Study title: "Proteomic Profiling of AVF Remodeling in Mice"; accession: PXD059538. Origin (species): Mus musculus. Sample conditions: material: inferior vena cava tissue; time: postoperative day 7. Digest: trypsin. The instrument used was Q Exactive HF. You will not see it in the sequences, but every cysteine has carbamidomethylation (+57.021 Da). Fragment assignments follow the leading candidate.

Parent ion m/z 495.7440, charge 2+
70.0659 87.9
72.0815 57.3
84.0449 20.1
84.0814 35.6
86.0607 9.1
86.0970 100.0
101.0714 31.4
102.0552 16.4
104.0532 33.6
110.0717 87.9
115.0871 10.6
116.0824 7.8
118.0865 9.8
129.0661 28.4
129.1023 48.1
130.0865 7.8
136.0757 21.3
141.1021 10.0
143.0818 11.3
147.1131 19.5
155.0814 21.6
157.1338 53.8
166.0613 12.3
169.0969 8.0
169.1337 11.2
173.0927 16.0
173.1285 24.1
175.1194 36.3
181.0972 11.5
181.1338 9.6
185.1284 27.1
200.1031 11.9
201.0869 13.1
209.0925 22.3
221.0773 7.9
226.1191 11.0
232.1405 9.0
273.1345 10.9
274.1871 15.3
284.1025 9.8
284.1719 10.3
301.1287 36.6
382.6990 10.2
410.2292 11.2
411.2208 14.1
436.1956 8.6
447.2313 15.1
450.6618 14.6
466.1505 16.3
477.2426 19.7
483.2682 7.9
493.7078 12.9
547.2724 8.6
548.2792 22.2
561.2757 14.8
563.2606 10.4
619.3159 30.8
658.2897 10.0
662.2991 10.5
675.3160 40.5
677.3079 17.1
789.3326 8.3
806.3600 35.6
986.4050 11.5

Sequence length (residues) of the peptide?
A total of 9 residues.

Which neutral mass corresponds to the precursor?
The neutral mass is 989.473 Da, from (m/z − 1.00728) × 2.

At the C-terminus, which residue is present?
R (arginine).

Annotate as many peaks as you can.
  84.04 imm(Q-NH3)
  86.10 imm(L/I)
  101.07 imm(Q)
  104.05 imm(M)
  157.13 a2
  175.12 y1
  185.13 b2
  232.14 y2
  447.23 y4
  561.28 y5
  658.29 y6-NH3
  675.32 y6
  789.33 y7-NH3
  806.36 y7

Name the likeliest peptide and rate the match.
1) ALMNNSQGR: secure

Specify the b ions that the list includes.
b2.

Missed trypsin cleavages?
Zero.

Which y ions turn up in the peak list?
y1, y2, y4, y5, y6 and y7.